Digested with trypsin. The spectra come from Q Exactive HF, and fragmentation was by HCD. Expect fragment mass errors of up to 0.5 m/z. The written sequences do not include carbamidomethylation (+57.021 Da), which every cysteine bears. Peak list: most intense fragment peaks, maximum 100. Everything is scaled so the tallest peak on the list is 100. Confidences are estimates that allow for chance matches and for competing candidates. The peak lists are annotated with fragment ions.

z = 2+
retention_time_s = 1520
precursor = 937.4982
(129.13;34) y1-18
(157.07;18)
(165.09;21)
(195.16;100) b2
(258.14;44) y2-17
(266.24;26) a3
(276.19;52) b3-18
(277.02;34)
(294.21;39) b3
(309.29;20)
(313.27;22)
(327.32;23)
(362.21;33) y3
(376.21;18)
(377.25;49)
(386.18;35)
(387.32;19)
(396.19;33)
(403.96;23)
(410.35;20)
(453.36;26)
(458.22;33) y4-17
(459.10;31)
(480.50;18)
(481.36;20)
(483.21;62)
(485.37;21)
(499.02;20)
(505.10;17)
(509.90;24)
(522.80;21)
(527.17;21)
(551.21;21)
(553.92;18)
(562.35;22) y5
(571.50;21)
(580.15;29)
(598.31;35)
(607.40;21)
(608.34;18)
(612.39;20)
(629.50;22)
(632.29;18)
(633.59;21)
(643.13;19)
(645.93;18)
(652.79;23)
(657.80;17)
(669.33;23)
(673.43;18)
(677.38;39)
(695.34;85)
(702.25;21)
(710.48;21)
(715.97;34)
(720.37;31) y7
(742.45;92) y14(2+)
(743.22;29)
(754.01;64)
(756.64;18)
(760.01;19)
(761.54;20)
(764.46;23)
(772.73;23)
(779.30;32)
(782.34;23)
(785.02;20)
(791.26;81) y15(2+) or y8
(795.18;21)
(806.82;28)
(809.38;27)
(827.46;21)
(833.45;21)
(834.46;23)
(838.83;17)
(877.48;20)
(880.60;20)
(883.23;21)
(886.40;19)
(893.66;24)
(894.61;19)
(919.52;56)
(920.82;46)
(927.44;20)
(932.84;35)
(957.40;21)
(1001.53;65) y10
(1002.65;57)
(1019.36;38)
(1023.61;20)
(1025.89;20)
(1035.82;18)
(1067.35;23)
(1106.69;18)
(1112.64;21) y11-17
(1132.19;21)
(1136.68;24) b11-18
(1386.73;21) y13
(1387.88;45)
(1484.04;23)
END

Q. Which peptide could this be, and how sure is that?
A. HGVPPPCKPLASASISQK
How sure: very high, 99%
Runners-up: none close